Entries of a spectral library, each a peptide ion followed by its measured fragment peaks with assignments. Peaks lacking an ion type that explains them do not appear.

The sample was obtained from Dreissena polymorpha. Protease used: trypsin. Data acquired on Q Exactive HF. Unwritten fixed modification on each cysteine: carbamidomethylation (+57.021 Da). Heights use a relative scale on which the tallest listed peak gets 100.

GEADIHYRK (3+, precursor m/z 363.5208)
84.045 47 imm E-H2O
84.081 36 imm K-NH3
86.097 88 imm L/I
88.040 4 imm D
102.055 56 imm E
110.072 78 imm H
129.102 24 y1-H2O+
130.087 3 y1-NH3+
136.076 4 imm Y
147.113 8 y1+
159.076 93 a2+
187.071 45 b2+
223.155 8 int IH-CO
251.151 13 int IH
286.187 4 y2-NH3+
293.659 12 y4-NH3++
301.130 4 int HY
302.172 100 y4++
303.216 11 y2+
358.713 38 y5++
366.177 3 int DIH
416.226 18 y6++
442.740 3 y7-H2O++
449.252 10 y3-NH3+
451.745 23 y7++
466.277 68 y3+
507.263 4 y8-H2O++
586.304 6 y4-NH3+
603.337 61 y4+
716.421 10 y5+
Estimated confidence: very high

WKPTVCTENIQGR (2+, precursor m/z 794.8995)
133.043 2 imm C(cam)
159.092 21 imm W
171.113 6 int PT-CO
175.119 4 y1+
181.097 8 int PT-H2O
199.109 8 int PT
226.155 2 int KP
232.141 4 y2+
298.154 47 b2-NH3+
315.181 7 b2+
360.197 4 y3+
473.283 2 y4+
489.229 2 y8++
587.323 4 y5+
637.812 15 y11++
701.859 2 y12++
716.366 2 y6+
817.412 10 y7+
977.444 23 y8+
1076.515 13 y9+
1177.562 11 y10+
1256.604 2 y11-H2O+
1257.588 2 y11-NH3+
1274.616 100 y11+
Estimated confidence: very high

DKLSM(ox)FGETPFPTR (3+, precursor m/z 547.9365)
120.081 38 imm F
158.093 2 y1-NH3+
171.112 5 int TP-CO
175.119 22 y1+
181.097 2 int TP-H2O
187.071 8 int GE
187.113 3 y3++
199.107 8 int TP
205.097 5 int FG
216.135 2 a2+
217.134 31 int PF-CO
226.118 15 b2-H2O+
235.074 6 int SM(ox)
244.128 7 b2+
245.129 12 int PF
259.141 2 y2-NH3+
276.166 5 y2+
287.137 2 b5-H2O++
288.120 2 int GET
309.174 15 y5++
330.148 2 int LSM(ox)-H2O
334.139 5 int FGE
339.201 6 b3-H2O+
348.159 2 int LSM(ox)
355.207 2 y3-H2O+
356.192 20 y3-NH3+
357.209 6 b3+
359.697 2 y6++
373.219 81 y3+
444.245 2 b4+
503.260 5 y4-NH3+
520.288 29 y4+
527.283 11 b5-CH4SO+
591.282 10 b5+
600.308 2 y5-NH3+
617.340 100 y5+
674.354 7 b6-CH4SO+
718.388 12 y6+
738.341 2 b6+
777.364 2 b7-H2O+
829.422 3 y7-H2O+
847.427 6 y7+
860.419 6 b8-CH4SO+
886.444 5 y8-H2O+
904.445 5 y8+
906.409 2 b8-H2O+
924.419 7 b8+
1033.507 5 y9-H2O+
Estimated confidence: very high

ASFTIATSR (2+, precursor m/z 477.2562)
74.061 2 imm T
86.097 13 imm L/I
112.088 2 imm R-NH3
120.081 100 imm F
131.082 13 a2+
158.092 4 y1-NH3+
159.076 14 b2+
175.119 12 y1+
185.129 2 int IA
187.144 8 int TI-CO
197.128 2 int TI-H2O
207.113 10 int SF-CO
215.139 4 int TI
221.128 10 int FT-CO
231.112 7 int FT-H2O
235.108 2 int SF
249.123 10 int FT
262.151 6 y2+
288.134 13 b3-H2O+
346.173 5 y3-NH3+
363.197 13 y3+
407.190 3 b4+
416.224 5 y4-H2O+
417.208 3 y4-NH3+
434.236 62 y4+
547.320 48 y5+
630.359 2 y6-H2O+
648.367 45 y6+
795.434 13 y7+
Estimated confidence: very high